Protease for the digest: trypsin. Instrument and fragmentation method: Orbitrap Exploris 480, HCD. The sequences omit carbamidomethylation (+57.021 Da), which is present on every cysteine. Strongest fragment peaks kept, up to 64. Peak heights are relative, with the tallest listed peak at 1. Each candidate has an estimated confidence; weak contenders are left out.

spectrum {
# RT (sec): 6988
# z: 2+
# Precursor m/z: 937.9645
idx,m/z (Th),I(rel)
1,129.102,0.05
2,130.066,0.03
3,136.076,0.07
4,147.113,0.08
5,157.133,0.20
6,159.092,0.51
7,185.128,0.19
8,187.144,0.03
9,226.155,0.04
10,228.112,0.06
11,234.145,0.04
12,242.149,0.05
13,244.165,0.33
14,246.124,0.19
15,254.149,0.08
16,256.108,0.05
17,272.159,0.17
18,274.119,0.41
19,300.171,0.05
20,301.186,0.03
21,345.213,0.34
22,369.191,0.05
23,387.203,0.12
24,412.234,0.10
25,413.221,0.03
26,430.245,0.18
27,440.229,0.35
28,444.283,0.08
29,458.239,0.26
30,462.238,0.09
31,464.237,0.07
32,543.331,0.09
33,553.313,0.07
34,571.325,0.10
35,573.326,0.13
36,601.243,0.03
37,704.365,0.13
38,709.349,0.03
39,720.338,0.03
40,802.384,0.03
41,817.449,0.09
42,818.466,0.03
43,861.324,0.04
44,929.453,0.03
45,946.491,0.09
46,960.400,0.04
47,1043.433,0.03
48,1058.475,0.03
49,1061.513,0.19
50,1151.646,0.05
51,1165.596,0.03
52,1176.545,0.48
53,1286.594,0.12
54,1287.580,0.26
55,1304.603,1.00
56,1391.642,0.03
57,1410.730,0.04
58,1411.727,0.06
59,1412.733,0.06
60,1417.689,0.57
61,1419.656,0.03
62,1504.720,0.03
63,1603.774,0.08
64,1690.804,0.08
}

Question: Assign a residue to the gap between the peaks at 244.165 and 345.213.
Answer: Taking the difference yields 101.048, in agreement with threonine (T), residue mass 101.048.

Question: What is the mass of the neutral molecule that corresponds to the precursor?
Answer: (m/z − 1.00728) × 2 = 1873.914 Da.

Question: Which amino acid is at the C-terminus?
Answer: K, that is, lysine.

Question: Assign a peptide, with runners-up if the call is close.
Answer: ALSWIQDDELMEVTPK
Confidence: confident, 99%

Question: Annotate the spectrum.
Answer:
y1-H2O 129.102
y1 147.113
a2 157.133
immonium W 159.092
b2 185.128
y2-H2O 226.155
internal IQ 242.149
y2 244.165
internal SW-CO 246.124
b3-H2O 254.149
internal SW-H2O 256.108
b3 272.159
internal SW 274.119
internal WI 300.171
y3 345.213
internal LSW-H2O 369.191
internal LSW 387.203
a4 430.245
b4-H2O 440.229
y4 444.283
b4 458.239
a5 543.331
b5-H2O 553.313
b5 571.325
y5 573.326
y6 704.365
y12++ 709.349
y13++ 802.384
y7 817.449
y8 946.491
b9 1058.475
y9 1061.513
y10 1176.545
y11-H2O 1286.594
y11-NH3 1287.580
y11 1304.603
y12 1417.689
y13 1603.774
y14 1690.804

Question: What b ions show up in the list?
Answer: b2, b3, b4, b5 and b9.

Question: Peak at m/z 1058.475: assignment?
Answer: m/z 1058.475 is due to b9, that is, the first 9 residues (ALSWIQDDE), charge 1+.

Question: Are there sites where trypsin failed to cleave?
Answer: No, none.